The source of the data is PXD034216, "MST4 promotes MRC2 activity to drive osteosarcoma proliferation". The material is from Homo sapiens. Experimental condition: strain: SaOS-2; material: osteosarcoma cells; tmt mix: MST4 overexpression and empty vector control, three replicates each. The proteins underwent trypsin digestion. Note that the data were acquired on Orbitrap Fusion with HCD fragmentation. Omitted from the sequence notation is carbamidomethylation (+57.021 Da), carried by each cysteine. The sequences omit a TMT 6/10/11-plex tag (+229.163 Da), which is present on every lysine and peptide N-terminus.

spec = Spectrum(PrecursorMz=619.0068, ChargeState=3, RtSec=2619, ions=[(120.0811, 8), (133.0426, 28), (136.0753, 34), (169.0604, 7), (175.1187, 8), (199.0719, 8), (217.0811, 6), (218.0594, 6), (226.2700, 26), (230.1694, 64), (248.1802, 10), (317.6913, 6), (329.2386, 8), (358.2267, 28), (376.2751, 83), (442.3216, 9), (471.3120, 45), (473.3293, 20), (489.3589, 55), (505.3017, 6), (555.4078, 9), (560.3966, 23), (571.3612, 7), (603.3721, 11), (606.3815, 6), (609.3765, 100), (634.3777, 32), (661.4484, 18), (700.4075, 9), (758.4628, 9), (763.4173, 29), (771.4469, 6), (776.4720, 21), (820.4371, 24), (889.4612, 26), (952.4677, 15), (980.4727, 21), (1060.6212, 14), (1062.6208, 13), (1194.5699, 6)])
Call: QLYEGCVDTALK, probability 99%
Modified residues: only the fixed ones; Chemical formula: C76[13C]8H137N17[15N]2O25S; Calculated mass: 1853.9963 Da; Bond coverage: 11 of 11; Protein's organism: Homo sapiens
Peak assignments:
  376.2751 y1
  489.3589 y2
  560.3966 y3
  661.4484 y4
  776.4720 y5
  358.2267 b1
  471.3120 b2
  634.3777 b3
  763.4173 b4
  820.4371 b5
  980.4727 b6
  1194.5699 b8
  758.4628 y5-H2O
  606.3815 a3
  199.0719 DT-H2O internal
  217.0811 DT internal
  218.0594 GC internal
  133.0426 immonium C(cam)
  136.0753 immonium Y
  230.1694 tag ion